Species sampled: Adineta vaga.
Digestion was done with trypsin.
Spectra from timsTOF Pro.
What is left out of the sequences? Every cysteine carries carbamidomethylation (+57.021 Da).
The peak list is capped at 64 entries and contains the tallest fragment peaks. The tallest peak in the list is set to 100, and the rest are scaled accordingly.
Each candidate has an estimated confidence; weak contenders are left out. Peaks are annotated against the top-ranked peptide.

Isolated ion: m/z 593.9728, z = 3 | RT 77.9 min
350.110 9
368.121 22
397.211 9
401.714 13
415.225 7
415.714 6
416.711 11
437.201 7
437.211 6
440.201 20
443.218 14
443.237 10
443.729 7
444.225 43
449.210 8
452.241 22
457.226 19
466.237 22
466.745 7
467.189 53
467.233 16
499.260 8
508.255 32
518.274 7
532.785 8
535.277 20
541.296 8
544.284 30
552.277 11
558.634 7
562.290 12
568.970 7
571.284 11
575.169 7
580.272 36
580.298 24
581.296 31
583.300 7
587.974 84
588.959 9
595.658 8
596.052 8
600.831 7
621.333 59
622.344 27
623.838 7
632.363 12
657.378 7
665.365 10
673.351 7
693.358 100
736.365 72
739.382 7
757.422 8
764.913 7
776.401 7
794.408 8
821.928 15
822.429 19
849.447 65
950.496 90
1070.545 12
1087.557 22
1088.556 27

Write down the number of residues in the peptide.
Its length is 15 residues.

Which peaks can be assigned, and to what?
| m/z | ion |
|---|---|
| 350.110 | b3-H2O |
| 368.121 | b3 |
| 415.714 | b7^2+ |
| 416.711 | y7-NH3^2+ |
| 437.211 | y3 |
| 443.218 | DDVL internal |
| 457.226 | b8-H2O^2+ |
| 466.237 | b8^2+ |
| 466.745 | y8-H2O^2+ |
| 467.189 | b4 |
| 467.233 | y8-NH3^2+ |
| 508.255 | y4 |
| 535.277 | y9-H2O^2+ |
| 544.284 | y9^2+ |
| 552.277 | a5 |
| 571.284 | b10-H2O^2+ |
| 580.272 | b5 |
| 580.298 | b10^2+ |
| 587.974 | prec-H2O^3+ |
| 600.831 | y10^2+ |
| 621.333 | y5 |
| 665.365 | a6 |
| 693.358 | b6 |
| 736.365 | y6 |
| 794.408 | b14-H2O^2+ |
| 821.928 | y14^2+ |
| 822.429 | y14^2+ isotope |
| 849.447 | y7 |
| 950.496 | y8 |
| 1070.545 | y9-NH3 |
| 1087.557 | y9 |
| 1088.556 | y9 isotope |

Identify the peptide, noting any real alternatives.
* HDDVLLHTLDLAFDR, probability 99%

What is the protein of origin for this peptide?
Non-homologous end-joining factor 1 (EDS130_LOCUS229, A0A814V2K6, Adineta ricciae), residues 232 to 246; the same sequence is also encoded elsewhere (other genes: 1).